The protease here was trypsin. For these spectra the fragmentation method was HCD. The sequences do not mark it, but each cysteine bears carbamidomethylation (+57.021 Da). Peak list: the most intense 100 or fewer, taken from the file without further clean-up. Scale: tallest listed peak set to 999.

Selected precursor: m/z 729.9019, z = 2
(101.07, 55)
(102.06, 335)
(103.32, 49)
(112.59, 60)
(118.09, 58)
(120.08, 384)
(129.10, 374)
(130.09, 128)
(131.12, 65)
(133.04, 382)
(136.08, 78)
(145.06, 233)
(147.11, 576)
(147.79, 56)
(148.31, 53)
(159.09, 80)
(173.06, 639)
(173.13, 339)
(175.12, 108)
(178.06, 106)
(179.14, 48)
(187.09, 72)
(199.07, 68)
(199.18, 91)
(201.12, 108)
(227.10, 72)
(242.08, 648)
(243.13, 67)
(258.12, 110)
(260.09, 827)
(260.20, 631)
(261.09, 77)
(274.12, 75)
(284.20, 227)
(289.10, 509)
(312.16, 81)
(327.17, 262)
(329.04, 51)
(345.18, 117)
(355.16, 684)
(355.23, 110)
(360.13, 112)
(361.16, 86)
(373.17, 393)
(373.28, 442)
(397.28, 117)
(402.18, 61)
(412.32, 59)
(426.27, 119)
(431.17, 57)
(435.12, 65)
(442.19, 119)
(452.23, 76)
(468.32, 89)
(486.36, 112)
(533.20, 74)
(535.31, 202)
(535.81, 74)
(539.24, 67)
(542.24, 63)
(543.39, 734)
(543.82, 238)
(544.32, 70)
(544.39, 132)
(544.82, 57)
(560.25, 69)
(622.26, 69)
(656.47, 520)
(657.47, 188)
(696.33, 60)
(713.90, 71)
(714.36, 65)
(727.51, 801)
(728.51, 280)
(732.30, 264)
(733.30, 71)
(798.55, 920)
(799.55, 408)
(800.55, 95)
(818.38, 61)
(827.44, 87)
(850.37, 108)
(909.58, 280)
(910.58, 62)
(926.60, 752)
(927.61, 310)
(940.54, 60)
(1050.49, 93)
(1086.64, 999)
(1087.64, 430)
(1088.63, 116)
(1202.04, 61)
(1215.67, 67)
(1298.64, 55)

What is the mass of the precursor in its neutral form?
The calculation (m/z − 1.00728) × 2 returns 1457.789 Da.

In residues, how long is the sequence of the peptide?
13 amino acid residues.

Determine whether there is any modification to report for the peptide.
Yes, the following: carbamylation on the N-terminus.

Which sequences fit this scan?
  [+43.0058]-ESLCQAALGLILK | 99%

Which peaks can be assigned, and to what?
147.11 y1+, 260.20 y2+, 373.28 y3+, 486.36 y4+, 543.39 y5+, 656.47 y6+, 727.51 y7+, 798.55 y8+, 926.60 y9+, 1086.64 y10+, 543.82 y10++, 173.06 b1+, 260.09 b2+, 373.17 b3+, 533.20 b4+, 732.30 b6+, 129.10 y1-H2O+, 130.09 y1-NH3+, 909.58 y9-NH3+, 535.31 y10-NH3++, 242.08 b2-H2O+, 355.16 b3-H2O+, 145.06 a1+, 345.18 a3+, 173.13 internal SL-CO, 201.12 internal SL, 274.12 internal LC, 284.20 internal LGL, 289.10 internal CQ, 355.23 internal ALGL, 360.13 internal CQA, 361.16 internal SLC, 397.28 internal LGLI, 402.18 internal LCQ, 431.17 internal CQAA, 101.07 Imm-Q, 102.06 Imm-E, 133.04 Imm-C(cam), 261.09 b2+ isotope, 535.81 y10-NH3++ isotope, 544.32 y10++ isotope, 544.39 y5+ isotope, 544.82 y10++ 2nd isotope, 657.47 y6+ isotope, 728.51 y7+ isotope, 733.30 b6+ isotope, 799.55 y8+ isotope, 800.55 y8+ 2nd isotope, 910.58 y9-NH3+ isotope, 927.61 y9+ isotope, 1087.64 y10+ isotope

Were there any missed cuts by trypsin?
No.

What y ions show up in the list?
y1, y2, y3, y4, y5, y6, y7, y8, y9 and y10.

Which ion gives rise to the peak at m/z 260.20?
The peak at m/z 260.20 comes from y2+, that is, the last 2 residues (LK), charge 1+.